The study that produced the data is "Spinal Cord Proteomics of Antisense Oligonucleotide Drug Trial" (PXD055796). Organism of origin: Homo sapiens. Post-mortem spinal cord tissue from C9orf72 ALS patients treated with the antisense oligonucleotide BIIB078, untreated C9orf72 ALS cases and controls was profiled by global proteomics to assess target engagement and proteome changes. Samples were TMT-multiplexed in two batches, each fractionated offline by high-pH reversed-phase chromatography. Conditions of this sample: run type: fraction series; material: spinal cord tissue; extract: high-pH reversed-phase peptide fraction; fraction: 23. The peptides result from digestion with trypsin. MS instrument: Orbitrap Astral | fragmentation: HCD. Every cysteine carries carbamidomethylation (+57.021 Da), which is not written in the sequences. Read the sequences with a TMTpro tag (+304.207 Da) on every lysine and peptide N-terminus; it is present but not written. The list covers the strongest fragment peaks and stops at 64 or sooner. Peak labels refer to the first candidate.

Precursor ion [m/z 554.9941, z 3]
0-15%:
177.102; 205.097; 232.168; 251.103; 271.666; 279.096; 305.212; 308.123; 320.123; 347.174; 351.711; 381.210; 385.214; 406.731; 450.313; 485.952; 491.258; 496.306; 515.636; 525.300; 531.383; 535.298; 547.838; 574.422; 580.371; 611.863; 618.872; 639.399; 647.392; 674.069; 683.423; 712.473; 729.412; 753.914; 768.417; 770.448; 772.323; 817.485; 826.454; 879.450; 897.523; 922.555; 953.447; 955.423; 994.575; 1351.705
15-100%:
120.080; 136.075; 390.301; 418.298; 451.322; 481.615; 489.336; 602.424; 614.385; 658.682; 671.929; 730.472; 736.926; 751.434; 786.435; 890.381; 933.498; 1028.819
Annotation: 451.322 (y1), 614.385 (y2), 729.412 (y3), 786.435 (y4), 933.498 (y5), 418.298 (b1), 489.336 (b2), 602.424 (b3), 730.472 (b4), 768.417 (y4-H2O), 385.214 (y4-NH3 2+), 712.473 (b4-H2O), 390.301 (a1), 574.422 (a3), 177.102 (int FG-CO), 205.097 (int FG), 251.103 (int N[Deamidated]Y-CO), 279.096 (int N[Deamidated]Y), 320.123 (int FGN[Deamidated]), 120.080 (imm F), 136.075 (imm Y)
Proposed peptides:
  LAIQFGN[Deamidated]YK	0.99
Calculated mass: 1661.9638 Da
Mass error: -2.0 ppm
Backbone bonds with an ion: 8 of 8
Protein: Biglycan (BGN, P21810)
Protein's organism: Homo sapiens
Measured neutral mass: 1661.960 Da
Order not fixed by the main ion series: none